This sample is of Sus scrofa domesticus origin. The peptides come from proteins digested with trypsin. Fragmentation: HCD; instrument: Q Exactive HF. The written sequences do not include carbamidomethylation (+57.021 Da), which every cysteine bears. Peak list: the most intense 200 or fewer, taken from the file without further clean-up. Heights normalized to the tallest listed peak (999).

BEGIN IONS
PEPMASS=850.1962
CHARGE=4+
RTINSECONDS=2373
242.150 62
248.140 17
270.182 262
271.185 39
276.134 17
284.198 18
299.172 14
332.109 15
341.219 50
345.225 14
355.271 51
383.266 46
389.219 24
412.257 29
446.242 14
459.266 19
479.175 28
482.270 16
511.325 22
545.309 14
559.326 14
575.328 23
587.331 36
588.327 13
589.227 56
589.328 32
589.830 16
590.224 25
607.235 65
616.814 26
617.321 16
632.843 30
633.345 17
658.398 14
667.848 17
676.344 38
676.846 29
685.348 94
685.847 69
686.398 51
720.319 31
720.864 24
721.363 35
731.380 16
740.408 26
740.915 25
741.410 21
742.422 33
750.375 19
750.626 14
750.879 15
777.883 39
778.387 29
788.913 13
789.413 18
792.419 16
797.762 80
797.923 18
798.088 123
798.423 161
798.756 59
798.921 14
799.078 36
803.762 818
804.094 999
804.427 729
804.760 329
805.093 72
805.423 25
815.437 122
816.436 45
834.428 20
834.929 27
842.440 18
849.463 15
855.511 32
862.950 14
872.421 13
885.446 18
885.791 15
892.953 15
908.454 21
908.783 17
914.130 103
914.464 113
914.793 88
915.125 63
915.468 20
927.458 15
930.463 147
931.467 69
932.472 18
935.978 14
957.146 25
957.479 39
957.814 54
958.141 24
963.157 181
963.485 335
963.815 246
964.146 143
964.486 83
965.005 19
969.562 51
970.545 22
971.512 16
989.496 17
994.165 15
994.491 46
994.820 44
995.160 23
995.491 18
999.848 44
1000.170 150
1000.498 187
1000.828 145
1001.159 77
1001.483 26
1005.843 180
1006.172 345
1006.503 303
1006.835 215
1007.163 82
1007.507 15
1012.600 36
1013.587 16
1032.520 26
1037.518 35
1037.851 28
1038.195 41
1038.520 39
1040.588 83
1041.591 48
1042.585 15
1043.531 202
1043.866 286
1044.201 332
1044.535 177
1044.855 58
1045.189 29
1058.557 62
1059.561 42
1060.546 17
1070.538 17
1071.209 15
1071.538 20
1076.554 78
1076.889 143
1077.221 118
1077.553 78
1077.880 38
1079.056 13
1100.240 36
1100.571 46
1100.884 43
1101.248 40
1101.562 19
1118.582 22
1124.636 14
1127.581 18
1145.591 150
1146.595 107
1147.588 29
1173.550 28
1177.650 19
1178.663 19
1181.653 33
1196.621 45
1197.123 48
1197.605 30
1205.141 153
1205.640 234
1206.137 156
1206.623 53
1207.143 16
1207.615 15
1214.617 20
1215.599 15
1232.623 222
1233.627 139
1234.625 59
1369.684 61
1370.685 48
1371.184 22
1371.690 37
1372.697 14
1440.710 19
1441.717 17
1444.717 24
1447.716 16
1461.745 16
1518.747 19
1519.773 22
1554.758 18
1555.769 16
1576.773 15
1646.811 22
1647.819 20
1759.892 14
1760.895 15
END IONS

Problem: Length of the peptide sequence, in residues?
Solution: Number of residues: 30.

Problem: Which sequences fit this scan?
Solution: VAVIQFSEDPRVEFLLNAHSSKDEVQNAVR
Conf.: 99%
Close rivals: -

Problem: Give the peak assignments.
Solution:
242.15 → int IQ
248.14 → int QF-CO
270.18 → b3+
271.19 → b3+ isotope
276.13 → int QF
284.20 → int AVI
299.17 → int LNA
332.11 → int SED
341.22 → int VIQ
345.23 → y3+
355.27 → a4+
383.27 → b4+
389.22 → int IQF
412.26 → int AVIQ
459.27 → y4+
479.18 → int FSED
482.27 → int PRVE
511.33 → b5+
587.33 → y5+
616.81 → y11++
617.32 → y11++ isotope
658.40 → b6+
676.34 → y12-H2O++
676.85 → y12-H2O++ isotope
685.35 → y12++
685.85 → y12++ isotope
686.40 → y6+
720.86 → y13++
721.36 → y13++ isotope
742.42 → int PRVEFL
777.88 → y14++
778.39 → y14++ isotope
803.76 → y21+++
804.09 → y21+++ isotope
804.43 → y21+++ 2nd isotope
804.76 → y21+++ 3rd isotope
815.44 → y7+
816.44 → y7+ isotope
834.43 → y15++
834.93 → y15++ isotope
914.13 → y24+++
914.46 → y24+++ isotope
914.79 → y24+++ 2nd isotope
915.13 → y24+++ 3rd isotope
930.46 → y8+
931.47 → y8+ isotope
932.47 → y8+ 2nd isotope
963.16 → y25+++
963.49 → y25+++ isotope
963.82 → y25+++ 2nd isotope
964.15 → y25+++ 3rd isotope
989.50 → b9+
1005.84 → y26+++
1006.17 → y26+++ isotope
1006.50 → y26+++ 2nd isotope
1006.84 → y26+++ 3rd isotope
1043.53 → y27+++
1043.87 → y27+++ isotope
1044.20 → y27+++ 2nd isotope
1044.54 → y27+++ 3rd isotope
1058.56 → y9+
1059.56 → y9+ isotope
1076.55 → y28+++
1076.89 → y28+++ isotope
1077.22 → y28+++ 2nd isotope
1077.55 → y28+++ 3rd isotope
1100.24 → y29+++
1100.57 → y29+++ isotope
1118.58 → b20-NH3++
1127.58 → y10-H2O+
1145.59 → y10+
1146.60 → y10+ isotope
1196.62 → y21-NH3++
1197.12 → y21-NH3++ isotope
1205.14 → y21++
1205.64 → y21++ isotope
1206.14 → y21++ 2nd isotope
1214.62 → y11-H2O+
1215.60 → y11-NH3+
1232.62 → y11+
1233.63 → y11+ isotope
1234.63 → y11+ 2nd isotope
1369.68 → y12+
1370.69 → y12+ isotope
1371.69 → y12+ 2nd isotope
1372.70 → y12+ 3rd isotope
1440.71 → y13+
1441.72 → y13+ isotope
1461.75 → b26-NH3++
1518.75 → b27-NH3++
1554.76 → y14+
1555.77 → y14+ isotope